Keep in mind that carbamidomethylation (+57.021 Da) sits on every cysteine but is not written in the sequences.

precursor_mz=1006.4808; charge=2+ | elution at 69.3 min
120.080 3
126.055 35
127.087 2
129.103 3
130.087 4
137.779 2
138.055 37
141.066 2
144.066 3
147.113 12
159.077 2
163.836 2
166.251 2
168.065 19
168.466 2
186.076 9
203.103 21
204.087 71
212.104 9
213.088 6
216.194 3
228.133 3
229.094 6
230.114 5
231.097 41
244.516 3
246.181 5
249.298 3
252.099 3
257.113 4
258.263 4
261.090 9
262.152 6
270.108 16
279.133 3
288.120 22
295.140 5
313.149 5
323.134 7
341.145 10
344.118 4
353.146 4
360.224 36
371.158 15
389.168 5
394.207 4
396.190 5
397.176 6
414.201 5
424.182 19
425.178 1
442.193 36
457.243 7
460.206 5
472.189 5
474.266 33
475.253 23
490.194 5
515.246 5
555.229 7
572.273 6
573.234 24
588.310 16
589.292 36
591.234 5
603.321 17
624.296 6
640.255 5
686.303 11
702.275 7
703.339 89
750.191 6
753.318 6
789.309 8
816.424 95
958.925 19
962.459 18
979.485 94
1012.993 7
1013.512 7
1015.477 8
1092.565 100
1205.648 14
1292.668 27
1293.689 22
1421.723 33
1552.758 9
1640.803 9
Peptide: TEGTAMESLLYLNNN(deam)NVK [possible]; else TEGTAMESLLYLNN(deam)NNVK [unlikely]; else TEGTAMESLLYLN(deam)NNNVK [unlikely]
The peaks do not settle the modification site.
Protein match: Merozoite surface protein P92 (PF92, Q8ID66) | Location: 659-676 | Precursor neutral mass: 2010.947 Da
Marked peaks for the first candidate: 129.103 = y1-H2O; 130.087 = y1-NH3; 141.066 = internal-GT-H2O; 147.113 = y1; 159.077 = internal-GT; 203.103 = a2; 212.104 = internal-GTA-H2O; 213.088 = b2-H2O; 228.133 = internal-LN; 229.094 = internal-NN; 230.114 = internal-GTA; 231.097 = b2; 246.181 = y2; 261.090 = internal-ME; 270.108 = b3-H2O; 288.120 = b3; 344.118 = internal-NNN(deam); 360.224 = y3; 371.158 = b4-H2O; 389.168 = b4; 442.193 = b5-H2O; 457.243 = y4-H2O; 460.206 = b5; 475.253 = y4; 572.273 = y5-NH3; 573.234 = b6-H2O; 589.292 = y5; 591.234 = b6; 603.321 = y10++; 686.303 = y6-NH3; 702.275 = b7-H2O; 703.339 = y6; 789.309 = b8-H2O; 816.424 = y7; 962.459 = y8-NH3; 979.485 = y8; 1015.477 = b10-H2O; 1092.565 = y9; 1205.648 = y10; 1292.668 = y11; 1421.723 = y12; 1552.758 = y13

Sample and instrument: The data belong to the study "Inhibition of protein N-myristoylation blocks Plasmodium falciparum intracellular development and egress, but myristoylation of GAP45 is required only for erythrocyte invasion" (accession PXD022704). Organism: Plasmodium falciparum 3D7. Saponin-lysed parasites; YnMyr-labelled proteins clicked to AzTB biotin, neutravidin-enriched, reduced, alkylated, on-bead trypsin digested, StageTip desalted; nanoLC C18 50 cm, Q Exactive DDA HCD, label-free quantification. Experimental condition: strain: 3D7; material: schizont-stage parasites (saponin-lysed infected erythrocytes); treatment: vehicle (DMSO); time: 11 hours labelling, 34 to 45 hours post-invasion; medium: RPMI 1640 with Albumax II; extract: YnMyr-labelled proteins, neutravidin enriched. Cleavage enzyme: trypsin. Recorded on Q Exactive.